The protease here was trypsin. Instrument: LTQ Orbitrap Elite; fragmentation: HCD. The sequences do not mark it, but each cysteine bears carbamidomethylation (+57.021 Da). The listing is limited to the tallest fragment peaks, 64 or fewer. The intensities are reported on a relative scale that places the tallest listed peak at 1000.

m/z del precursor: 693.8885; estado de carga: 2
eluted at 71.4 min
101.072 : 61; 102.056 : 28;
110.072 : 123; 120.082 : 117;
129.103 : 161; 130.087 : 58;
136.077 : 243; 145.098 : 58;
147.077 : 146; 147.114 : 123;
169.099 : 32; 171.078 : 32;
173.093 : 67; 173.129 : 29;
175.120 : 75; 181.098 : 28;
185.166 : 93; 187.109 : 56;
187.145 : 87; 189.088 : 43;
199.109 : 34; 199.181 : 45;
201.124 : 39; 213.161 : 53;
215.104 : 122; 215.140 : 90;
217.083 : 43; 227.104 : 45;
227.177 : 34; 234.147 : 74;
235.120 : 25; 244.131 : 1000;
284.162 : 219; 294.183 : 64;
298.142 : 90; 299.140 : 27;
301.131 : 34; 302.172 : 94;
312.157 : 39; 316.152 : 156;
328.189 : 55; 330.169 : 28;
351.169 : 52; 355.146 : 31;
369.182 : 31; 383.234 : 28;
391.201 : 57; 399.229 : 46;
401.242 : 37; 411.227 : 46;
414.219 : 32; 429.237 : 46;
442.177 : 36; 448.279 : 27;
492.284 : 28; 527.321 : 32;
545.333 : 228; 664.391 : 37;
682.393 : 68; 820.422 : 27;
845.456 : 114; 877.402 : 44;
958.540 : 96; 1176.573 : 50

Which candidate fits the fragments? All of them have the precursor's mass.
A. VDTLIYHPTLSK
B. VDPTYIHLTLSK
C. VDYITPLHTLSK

A fits best.

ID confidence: near certain, 99%
Fragment assignments: Y immonium (136.077); y(5)+ (545.333); internal TLS-H2O (284.162); y(1)-H2O+ (129.103); b(3)+ (316.152); H immonium (110.072); y(1)+ (147.114); b(2)+ (215.104); y(7)+ (845.456); y(8)+ (958.540); internal TLS (302.172); b(3)-H2O+ (298.142); y(2)+ (234.147); y(6)+ (682.393); y(1)-NH3+ (130.087); a(2)+ (187.109); internal PTLS (399.229); b(4)-H2O+ (411.227); b(4)+ (429.237); internal DTL-H2O (312.157); a(4)+ (401.242); y(5)-H2O+ (527.321); internal IYH (414.219); internal DTL (330.169); y(4)+ (448.279)